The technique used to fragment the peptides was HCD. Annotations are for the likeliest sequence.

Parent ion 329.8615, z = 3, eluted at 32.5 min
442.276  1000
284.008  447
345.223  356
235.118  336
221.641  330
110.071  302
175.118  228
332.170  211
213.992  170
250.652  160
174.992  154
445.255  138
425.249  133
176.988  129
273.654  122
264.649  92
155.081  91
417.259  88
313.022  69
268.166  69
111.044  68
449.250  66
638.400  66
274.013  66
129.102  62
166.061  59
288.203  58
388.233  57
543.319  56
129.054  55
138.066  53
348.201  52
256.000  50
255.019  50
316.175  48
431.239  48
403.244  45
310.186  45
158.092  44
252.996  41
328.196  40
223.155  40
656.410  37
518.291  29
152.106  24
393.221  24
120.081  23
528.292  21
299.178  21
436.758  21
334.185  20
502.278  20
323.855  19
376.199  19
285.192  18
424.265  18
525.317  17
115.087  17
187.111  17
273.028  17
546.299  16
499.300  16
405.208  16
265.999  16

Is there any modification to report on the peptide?
Nope.

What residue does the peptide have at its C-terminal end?
Arginine, written R.

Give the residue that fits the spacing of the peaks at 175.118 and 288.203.
It works out to 113.085, which fits leucine or isoleucine (L/I) (residue mass 113.084).

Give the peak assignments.
175.118 -> y1 +R, 288.203 -> y2 +I, 345.223 -> y3 +G, 442.276 -> y4 +P, 221.641 -> y4 2+, 543.319 -> y5 +T, 656.410 -> y6 +L, 332.170 -> b3 +PPH, 445.255 -> b4 +L, 546.299 -> b5 +T, 273.654 -> b5 2+, 158.092 -> y1-NH3, 328.196 -> y3-NH3, 424.265 -> y4-H2O, 425.249 -> y4-NH3, 525.317 -> y5-H2O, 638.400 -> y6-H2O, 388.233 -> y7-H2O 2+, 436.758 -> y8-H2O 2+, 528.292 -> b5-H2O, 264.649 -> b5-H2O 2+, 417.259 -> a4, 323.855 -> precursor-H2O 3+, 155.081 -> internal-PG, 235.118 -> internal-PH, 268.166 -> internal-PGI, 348.201 -> internal-PHL, 449.250 -> internal-PHLT, 110.071 -> imm H

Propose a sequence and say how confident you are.
PPHLTPGIR - 0.99